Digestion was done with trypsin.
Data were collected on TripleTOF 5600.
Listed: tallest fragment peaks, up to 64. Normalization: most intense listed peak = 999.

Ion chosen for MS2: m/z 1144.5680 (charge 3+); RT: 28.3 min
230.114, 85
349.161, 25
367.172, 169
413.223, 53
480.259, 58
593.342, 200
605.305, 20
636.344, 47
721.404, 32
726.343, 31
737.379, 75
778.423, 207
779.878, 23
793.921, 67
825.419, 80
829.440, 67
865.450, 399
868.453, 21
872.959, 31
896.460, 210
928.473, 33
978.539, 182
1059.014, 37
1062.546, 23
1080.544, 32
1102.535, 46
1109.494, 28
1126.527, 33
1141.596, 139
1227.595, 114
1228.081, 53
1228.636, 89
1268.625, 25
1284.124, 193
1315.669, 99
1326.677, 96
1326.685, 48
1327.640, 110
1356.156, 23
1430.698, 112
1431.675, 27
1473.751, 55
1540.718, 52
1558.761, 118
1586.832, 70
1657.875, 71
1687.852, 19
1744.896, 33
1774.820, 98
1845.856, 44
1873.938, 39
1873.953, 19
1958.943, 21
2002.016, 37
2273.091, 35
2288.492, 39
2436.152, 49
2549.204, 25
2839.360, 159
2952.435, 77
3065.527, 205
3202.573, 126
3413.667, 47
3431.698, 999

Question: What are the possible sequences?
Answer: RAGQPSEVAPSFVFLASEQDSSYISGQILHPN
Confidence: near certain

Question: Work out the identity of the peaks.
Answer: y2 230.11; y3 367.17; y4 480.26; y5 593.34; y6 721.40; y7 778.42; y8 865.45; y9 978.54; y10 1141.60; y11 1228.64; y12 1315.67; y13 1430.70; y14 1558.76; y14++ 779.88; y16 1774.82; y17 1845.86; y18 1958.94; y23++ 1268.63; b4 413.22; b7 726.34; b8 825.42; b9 896.46; b11 1080.54; b12 1227.60; b13 1326.68; b14 1473.75; b14++ 737.38; b15 1586.83; b15++ 793.92; b16 1657.88; b16++ 829.44; b17 1744.90; b17++ 872.96; b18 1873.94; b19 2002.02; b20++ 1059.01; b21++ 1102.54; b24++ 1284.12; b25++ 1327.64; b26++ 1356.16; b27 2839.36; b28 2952.44; b29 3065.53; b30 3202.57; y3-H2O 349.16; y14-H2O 1540.72; b11-H2O 1062.55; b12-H2O++ 605.31; b18-H2O++ 928.47; b22-H2O 2273.09; b23-H2O 2436.15; b24-H2O 2549.20; p 3431.70